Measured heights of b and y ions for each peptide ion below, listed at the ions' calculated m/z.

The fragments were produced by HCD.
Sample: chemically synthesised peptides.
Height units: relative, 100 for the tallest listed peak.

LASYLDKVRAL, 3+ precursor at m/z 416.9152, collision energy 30
BEGIN PEAKS
132.102  10 "y1"
185.128  19 "b2"
203.139  2 "y2"
272.160  1 "b3"
293.705  7 "y5 2+"
351.219  9 "y6 2+"
359.240  17 "y3"
407.761  32 "y7 2+"
435.224  3 "b4"
458.309  32 "y4"
489.293  43 "y8 2+"
523.803  6 "b9 2+"
532.809  75 "y9 2+"
559.322  18 "b10 2+"
568.327  100 "y10 2+"
586.404  45 "y5"
701.430  85 "y6"
814.515  51 "y7"
977.578  9 "y8"
1064.610  2 "y9"
END PEAKS

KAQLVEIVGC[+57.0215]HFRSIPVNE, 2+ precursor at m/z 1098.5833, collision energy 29
BEGIN PEAKS
262.103  3 "y2"
328.198  2 "b3"
441.282  3 "b4"
458.225  13 "y4"
540.350  5 "b5"
669.393  3 "b6"
782.477  4 "b7"
813.433  3 "b14 2+"
814.442  2 "y7"
869.975  9 "b15 2+"
881.545  4 "b8"
938.567  1 "b9"
961.510  2 "y8"
968.035  4 "b17 2+"
1025.057  4 "b18 2+"
1034.536  3 "y18 2+"
1098.598  100 "b10"
1315.621  7 "y11"
1414.690  3 "y12"
END PEAKS

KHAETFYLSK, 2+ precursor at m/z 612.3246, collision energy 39
BEGIN PEAKS
147.113  52 "y1"
234.145  100 "y2"
266.161  22 "b2"
337.198  9 "b3"
347.229  30 "y3"
510.292  16 "y4"
548.277  16 "y9 2+"
657.361  5 "y5"
714.357  15 "b6"
758.408  9 "y6"
877.420  13 "b7"
887.451  11 "y7"
958.488  23 "y8"
1095.547  3 "y9"
END PEAKS

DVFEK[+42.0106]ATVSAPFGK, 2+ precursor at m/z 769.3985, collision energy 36
BEGIN PEAKS
147.113  3 "y1"
204.134  24 "y2"
215.103  21 "b2"
351.203  13 "y3"
362.171  7 "b3"
448.255  100 "y4"
491.214  4 "b4"
519.293  17 "y5"
606.325  25 "y6"
661.319  3 "b5"
705.393  10 "y7"
806.441  18 "y8"
877.478  19 "y9"
1047.583  8 "y10"
1176.626  3 "y11"
1323.694  1 "y12"
END PEAKS

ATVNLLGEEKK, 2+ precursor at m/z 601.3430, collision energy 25
BEGIN PEAKS
173.092  40 "b2"
275.208  20 "y2"
499.287  20 "b5"
515.301  80 "y9 2+"
565.824  40 "y10 2+"
590.314  80 "y5"
703.398  80 "y6"
816.483  40 "y7"
930.525  100 "y8"
1029.594  40 "y9"
END PEAKS